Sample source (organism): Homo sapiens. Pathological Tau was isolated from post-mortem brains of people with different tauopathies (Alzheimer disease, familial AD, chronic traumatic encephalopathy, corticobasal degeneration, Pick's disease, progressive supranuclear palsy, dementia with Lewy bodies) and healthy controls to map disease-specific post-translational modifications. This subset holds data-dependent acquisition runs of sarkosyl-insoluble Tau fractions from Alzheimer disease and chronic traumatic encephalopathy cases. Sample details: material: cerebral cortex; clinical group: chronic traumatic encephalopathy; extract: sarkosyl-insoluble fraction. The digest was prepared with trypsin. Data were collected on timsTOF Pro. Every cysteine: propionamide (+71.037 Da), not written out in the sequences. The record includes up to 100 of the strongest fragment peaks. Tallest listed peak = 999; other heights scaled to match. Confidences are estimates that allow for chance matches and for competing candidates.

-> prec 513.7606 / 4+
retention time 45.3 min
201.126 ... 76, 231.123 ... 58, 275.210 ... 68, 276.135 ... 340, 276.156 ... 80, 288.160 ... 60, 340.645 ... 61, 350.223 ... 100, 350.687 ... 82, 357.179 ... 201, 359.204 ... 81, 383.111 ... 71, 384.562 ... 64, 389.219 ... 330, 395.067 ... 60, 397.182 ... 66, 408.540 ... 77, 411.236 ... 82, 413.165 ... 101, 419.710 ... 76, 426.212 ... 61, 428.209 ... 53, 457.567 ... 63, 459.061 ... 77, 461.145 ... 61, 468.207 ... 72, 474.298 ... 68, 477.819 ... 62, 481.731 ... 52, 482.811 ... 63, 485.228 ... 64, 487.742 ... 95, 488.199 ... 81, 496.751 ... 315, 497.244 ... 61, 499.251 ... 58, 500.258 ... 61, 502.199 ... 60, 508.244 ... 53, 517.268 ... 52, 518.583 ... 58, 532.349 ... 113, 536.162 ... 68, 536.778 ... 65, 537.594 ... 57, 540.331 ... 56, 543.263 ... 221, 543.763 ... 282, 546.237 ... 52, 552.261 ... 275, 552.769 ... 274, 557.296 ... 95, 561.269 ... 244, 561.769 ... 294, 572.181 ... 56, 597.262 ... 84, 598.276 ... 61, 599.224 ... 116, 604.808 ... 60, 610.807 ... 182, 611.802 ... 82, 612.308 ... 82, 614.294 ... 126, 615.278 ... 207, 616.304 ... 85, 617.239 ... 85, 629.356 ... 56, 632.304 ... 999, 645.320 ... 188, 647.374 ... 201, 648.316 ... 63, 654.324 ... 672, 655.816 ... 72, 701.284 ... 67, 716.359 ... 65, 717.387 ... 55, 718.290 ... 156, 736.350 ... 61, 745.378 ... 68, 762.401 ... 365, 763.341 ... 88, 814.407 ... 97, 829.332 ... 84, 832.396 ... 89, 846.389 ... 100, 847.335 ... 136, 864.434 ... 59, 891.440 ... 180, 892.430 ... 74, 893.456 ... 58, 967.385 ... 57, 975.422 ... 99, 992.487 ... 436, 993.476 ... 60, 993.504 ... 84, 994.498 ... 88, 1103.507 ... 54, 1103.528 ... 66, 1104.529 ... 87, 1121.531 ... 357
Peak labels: y2 = 275.210, b2 = 276.135, IQD internal = 357.179, b3 = 389.219, y8-H2O^2 = 487.742, EDN(+0.98)K internal = 488.199, y8^2 = 496.751, b4-NH3 = 500.258, b4 = 517.268, y4 = 532.349, y9-H2O^2 = 552.261, y9^2 = 561.269, y9^2 isotope = 561.769, y10^2 = 610.807, b5-H2O = 614.294, b5-NH3 = 615.278, y5-H2O = 629.356, b5 = 632.304, y11-H2O^2 = 645.320, y5 = 647.374, y11^2 = 654.324, b6 = 745.378, y6 = 762.401, b7-H2O = 814.407, y14^2 = 832.396, y7 = 891.440, y8 = 992.487, y9-H2O = 1103.528, y9-H2O isotope = 1104.529, y9 = 1121.531
Interpretation: FQIQDISVETEDN(+0.98)KEKK
How sure: 0.98
Also possible: none close
Modifications: deamidation on N13
Error: +3.6 ppm
Bonds covered: 13 of 16
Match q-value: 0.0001
Precursor neutral mass: 2051.013 Da